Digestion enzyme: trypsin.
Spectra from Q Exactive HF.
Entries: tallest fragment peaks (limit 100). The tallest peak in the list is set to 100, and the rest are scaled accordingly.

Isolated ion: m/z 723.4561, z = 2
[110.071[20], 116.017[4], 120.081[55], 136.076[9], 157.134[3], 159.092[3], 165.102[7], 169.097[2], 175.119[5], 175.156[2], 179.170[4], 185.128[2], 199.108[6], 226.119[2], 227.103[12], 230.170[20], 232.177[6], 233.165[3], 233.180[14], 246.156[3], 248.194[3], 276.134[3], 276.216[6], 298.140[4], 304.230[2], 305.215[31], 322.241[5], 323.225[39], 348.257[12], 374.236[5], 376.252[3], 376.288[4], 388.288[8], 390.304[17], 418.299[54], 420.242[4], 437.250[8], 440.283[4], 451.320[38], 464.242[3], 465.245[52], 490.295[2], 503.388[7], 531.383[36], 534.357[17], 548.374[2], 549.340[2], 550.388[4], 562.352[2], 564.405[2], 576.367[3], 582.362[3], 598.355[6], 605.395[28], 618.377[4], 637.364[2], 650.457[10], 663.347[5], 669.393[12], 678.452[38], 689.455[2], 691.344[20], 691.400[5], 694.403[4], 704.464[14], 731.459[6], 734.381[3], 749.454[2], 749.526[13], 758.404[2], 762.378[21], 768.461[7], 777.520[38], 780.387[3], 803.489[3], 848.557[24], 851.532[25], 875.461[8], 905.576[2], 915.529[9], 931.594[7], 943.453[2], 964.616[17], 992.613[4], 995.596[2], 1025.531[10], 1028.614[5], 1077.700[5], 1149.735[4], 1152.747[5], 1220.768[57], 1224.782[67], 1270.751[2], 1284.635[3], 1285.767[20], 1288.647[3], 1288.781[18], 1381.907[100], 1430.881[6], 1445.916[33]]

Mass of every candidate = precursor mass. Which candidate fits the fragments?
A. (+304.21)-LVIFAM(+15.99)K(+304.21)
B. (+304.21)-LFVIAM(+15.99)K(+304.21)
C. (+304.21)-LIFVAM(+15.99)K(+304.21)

Which one? C, (+304.21)-LIFVAM(+15.99)K(+304.21). Matched b and y ions stand at 8 for A, 8 for B and 12 for C.

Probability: 99%
Matched peaks: 451.32 y_1+ +K(+304.21), 598.36 y_2+ +M(+15.99), 669.39 y_3+ +A, 768.46 y_4+ +V, 915.53 y_5+ +F, 1028.61 y_6+ +I, 418.30 b_1+ +(+304.21)-L, 531.38 b_2+ +I, 678.45 b_3+ +F, 777.52 b_4+ +V, 848.56 b_5+ +A, 995.60 b_6+ +M(+15.99), 534.36 y_2-CH4SO+, 605.40 y_3-CH4SO+, 704.46 y_4-CH4SO+, 851.53 y_5-CH4SO+, 964.62 y_6-CH4SO+, 931.59 b_6-CH4SO+, 390.30 a_1+, 503.39 a_2+, 650.46 a_3+, 749.53 a_4+, 120.08 immonium F, 305.22 cleaved tag